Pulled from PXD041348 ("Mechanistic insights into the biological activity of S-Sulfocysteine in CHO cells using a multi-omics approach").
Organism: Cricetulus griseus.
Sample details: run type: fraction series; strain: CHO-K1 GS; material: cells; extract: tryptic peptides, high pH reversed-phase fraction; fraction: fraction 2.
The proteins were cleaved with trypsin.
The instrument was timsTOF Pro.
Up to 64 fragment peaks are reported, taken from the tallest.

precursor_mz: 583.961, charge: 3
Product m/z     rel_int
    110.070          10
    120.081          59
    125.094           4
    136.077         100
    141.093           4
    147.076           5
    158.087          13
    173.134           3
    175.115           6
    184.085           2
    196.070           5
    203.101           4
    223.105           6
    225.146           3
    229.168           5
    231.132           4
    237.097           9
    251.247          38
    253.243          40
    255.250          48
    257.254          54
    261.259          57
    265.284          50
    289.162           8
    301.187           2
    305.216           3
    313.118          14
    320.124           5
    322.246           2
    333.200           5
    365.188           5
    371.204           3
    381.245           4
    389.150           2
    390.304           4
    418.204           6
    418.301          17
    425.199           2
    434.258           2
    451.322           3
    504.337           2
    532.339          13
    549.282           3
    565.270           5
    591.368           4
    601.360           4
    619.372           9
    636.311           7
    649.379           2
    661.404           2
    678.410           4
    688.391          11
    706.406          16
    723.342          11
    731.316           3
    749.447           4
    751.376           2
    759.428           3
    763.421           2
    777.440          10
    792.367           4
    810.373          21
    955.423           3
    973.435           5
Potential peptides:
1. (tmtpro)-INSSAYSSAFENR | confident
Bond coverage: 11 of 12
Assigned peaks: [(120.08, "imm. F"), (136.08, "imm. Y"), (289.16, "y2"), (305.22, "intact tag"), (390.30, "a1"), (418.20, "y3"), (418.30, "b1"), (532.34, "b2"), (565.27, "y4"), (601.36, "b3-H2O"), (619.37, "b3"), (636.31, "y5"), (678.41, "a4"), (688.39, "b4-H2O"), (706.41, "b4"), (723.34, "y6"), (749.45, "a5"), (759.43, "b5-H2O"), (777.44, "b5"), (792.37, "y7-H2O"), (810.37, "y7"), (955.42, "y8-H2O"), (973.44, "y8")]